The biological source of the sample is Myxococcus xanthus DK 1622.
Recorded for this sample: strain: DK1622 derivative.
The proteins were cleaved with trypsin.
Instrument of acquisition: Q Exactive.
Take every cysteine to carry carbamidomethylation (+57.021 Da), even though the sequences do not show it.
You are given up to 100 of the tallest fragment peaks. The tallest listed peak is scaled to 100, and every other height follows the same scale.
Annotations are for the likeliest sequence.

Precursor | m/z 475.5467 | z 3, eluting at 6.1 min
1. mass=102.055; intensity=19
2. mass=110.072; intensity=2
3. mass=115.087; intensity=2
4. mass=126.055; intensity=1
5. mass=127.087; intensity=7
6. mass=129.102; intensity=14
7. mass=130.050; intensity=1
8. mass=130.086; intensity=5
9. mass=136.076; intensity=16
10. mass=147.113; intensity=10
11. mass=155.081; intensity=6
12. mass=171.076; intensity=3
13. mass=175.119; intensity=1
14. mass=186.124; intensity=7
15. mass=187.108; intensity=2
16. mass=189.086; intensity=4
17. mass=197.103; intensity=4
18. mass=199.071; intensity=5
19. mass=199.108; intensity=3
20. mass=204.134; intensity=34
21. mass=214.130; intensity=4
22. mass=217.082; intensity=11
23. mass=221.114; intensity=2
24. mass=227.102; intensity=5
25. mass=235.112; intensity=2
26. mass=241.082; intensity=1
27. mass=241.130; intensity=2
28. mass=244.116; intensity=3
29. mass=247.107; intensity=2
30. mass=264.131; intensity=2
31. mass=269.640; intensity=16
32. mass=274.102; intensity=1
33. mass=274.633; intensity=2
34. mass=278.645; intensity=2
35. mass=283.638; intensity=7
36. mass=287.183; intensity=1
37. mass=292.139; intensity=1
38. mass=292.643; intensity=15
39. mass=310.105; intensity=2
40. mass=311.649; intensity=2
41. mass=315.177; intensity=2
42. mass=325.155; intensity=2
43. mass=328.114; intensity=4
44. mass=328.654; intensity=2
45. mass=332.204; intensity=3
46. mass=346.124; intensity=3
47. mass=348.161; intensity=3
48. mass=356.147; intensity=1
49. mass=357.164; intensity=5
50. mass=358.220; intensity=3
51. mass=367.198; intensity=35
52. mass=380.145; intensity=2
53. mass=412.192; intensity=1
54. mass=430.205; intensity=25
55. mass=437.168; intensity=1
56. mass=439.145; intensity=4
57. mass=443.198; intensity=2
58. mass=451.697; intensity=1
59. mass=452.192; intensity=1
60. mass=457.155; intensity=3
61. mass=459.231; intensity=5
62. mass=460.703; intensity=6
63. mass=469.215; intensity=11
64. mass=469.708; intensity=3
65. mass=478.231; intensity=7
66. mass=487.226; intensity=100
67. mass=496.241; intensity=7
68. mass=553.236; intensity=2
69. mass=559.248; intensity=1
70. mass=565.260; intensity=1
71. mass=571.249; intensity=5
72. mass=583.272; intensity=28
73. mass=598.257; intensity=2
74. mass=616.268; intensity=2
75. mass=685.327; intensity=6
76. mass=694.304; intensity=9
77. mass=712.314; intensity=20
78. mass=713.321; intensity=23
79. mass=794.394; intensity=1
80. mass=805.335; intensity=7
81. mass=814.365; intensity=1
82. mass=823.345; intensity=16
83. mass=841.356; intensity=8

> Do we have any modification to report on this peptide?
None to report.

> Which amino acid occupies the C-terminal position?
Lysine (K).

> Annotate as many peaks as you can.
102.055,imm(E)
127.087,internal GP-CO
129.102,y1-H2O
130.086,y1-NH3
136.076,imm(Y)
147.113,y1
155.081,internal GP
186.124,y2-H2O
187.108,y2-NH3
189.086,internal TD-CO
197.103,b2-NH3
199.071,internal TD-H2O
199.108,internal PE-CO
204.134,y2
214.130,b2
217.082,internal TD
227.102,internal PE
235.112,b5-H2O++
244.116,b5++
274.102,internal TDG
283.638,b6-H2O++
287.183,a3
292.139,y5++
292.643,b6++
315.177,b3
328.114,internal EES-H2O
346.124,internal EES
348.161,b7-H2O++
356.147,internal PEE
357.164,b7++
367.198,y3
380.145,internal SEY
412.192,b4-H2O
430.205,b4
437.168,internal SEYG
459.231,a5
460.703,y8-H2O++
469.215,b5-H2O
469.708,y8++
478.231,y4-H2O
487.226,b5
496.241,y4
565.260,y5-H2O
583.272,y5
685.327,a7
694.304,y6-H2O
712.314,y6
713.321,b7
823.345,y7-H2O
841.356,y7

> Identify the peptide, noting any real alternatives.
GRTDGPEESEYGK
Probability correct: 99%

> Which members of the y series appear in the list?
y1, y2, y3, y4, y5, y6, y7 and y8.

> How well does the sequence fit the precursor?
m/z calculated: 475.5478. Resulting error: -2.3 ppm.

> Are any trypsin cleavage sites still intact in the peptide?
It contains 1, located after R2.

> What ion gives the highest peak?
That's b5 at m/z 487.226, in other words the first 5 residues (GRTDG), charge 1+.